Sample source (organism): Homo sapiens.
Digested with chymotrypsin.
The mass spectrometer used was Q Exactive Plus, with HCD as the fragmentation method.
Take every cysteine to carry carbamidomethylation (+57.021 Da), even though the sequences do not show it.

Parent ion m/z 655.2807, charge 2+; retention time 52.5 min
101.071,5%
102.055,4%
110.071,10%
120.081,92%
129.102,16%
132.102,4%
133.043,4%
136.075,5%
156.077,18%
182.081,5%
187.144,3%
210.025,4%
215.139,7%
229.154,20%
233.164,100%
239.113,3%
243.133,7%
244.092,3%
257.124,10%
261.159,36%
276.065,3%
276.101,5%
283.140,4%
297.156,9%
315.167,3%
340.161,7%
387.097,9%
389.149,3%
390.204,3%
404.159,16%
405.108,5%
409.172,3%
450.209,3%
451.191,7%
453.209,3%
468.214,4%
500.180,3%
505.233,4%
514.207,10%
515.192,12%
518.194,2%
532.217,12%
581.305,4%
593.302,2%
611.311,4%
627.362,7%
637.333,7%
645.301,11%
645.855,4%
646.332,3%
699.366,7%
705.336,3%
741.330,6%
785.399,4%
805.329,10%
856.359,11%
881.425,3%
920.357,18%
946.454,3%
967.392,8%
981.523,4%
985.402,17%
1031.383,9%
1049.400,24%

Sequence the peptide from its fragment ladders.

Precursor m/z 655.2807 at 2+ works out to 1308.547 Da neutral mass.

y series (read from the C-terminus; start 19.018, water plus a proton):
y1 156.077: +137.059 = H
y2 257.124: +101.047 = T
y3 404.159: +147.035 = M(+15.99)
y4 532.217: +128.058 = Q
y5 645.301: +113.084 = L/I
y6 805.329: +160.028 = C(+57.02)
y7 920.357: +115.028 = D
y8 1049.400: +129.043 = E
Final y -> MH+: 260.15 = a gap that could be F + L/I

b ladder, starting at 1.007 for a proton, read from the N-terminus:
b2 261.159: +260.152 = a gap that could be F + L/I
b3 390.204: +129.045 = E
b4 505.233: +115.029 = D

Partial sequence: <260.152>EDCLQM(ox)TH. L = Leu or Ile.

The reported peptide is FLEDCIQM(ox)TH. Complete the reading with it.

Gap 260.152 -> FL (260.152)
The peptide's calculated mass is 1308.548 Da.

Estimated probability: 0.99
Ion assignments:
- imm. Q, 101.071
- imm. E, 102.055
- imm. H, 110.071
- imm. F, 120.081
- imm. C(cam), 133.043
- y1, 156.077
- int(LE-28), 215.139
- a2, 233.164
- y2-18, 239.113
- int(LE), 243.133
- y2, 257.124
- b2, 261.159
- int(DC), 276.065
- int(QM(ox)), 276.101
- y3-64, 340.161
- int(EDC-18), 387.097
- int(DCI), 389.149
- b3, 390.204
- y3, 404.159
- int(EDC), 405.108
- b4, 505.233
- y4-18, 514.207
- y4-17, 515.192
- int(LEDC), 518.194
- y4, 532.217
- y5-64, 581.305
- y5, 645.301
- y6-64, 741.330
- y6, 805.329
- y7-64, 856.359
- y7, 920.357
- y8-64, 985.402
- y8-18, 1031.383
- y8, 1049.400